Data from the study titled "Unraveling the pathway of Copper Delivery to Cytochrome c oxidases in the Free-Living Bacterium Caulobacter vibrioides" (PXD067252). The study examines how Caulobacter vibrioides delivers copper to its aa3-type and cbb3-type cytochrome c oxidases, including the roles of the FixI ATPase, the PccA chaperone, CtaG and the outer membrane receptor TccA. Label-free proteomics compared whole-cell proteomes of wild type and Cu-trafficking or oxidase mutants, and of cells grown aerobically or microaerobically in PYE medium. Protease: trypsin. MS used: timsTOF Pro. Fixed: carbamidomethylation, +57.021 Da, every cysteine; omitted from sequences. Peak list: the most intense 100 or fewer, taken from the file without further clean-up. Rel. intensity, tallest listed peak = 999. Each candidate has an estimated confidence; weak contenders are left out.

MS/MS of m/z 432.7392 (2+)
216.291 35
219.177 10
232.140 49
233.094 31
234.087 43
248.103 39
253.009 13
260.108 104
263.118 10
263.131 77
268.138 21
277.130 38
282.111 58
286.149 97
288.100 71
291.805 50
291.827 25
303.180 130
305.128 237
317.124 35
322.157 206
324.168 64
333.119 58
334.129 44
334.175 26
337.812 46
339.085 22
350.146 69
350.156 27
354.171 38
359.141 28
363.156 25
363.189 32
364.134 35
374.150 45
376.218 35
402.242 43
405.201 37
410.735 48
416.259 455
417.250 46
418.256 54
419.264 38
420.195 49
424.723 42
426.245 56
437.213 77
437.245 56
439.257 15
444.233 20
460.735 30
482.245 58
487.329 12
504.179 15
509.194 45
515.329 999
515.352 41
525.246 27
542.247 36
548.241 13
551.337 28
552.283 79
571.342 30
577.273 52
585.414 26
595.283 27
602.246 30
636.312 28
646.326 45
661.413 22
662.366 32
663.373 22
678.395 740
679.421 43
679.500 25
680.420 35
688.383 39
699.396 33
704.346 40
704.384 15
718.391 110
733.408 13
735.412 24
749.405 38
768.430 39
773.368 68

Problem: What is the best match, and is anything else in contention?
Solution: WYVIAGR - 0.99

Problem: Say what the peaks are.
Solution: 232.14 y2, 303.18 y3, 416.26 y4, 515.33 y5, 678.40 y6, 350.15 b2, 286.15 y3-NH3, 322.16 a2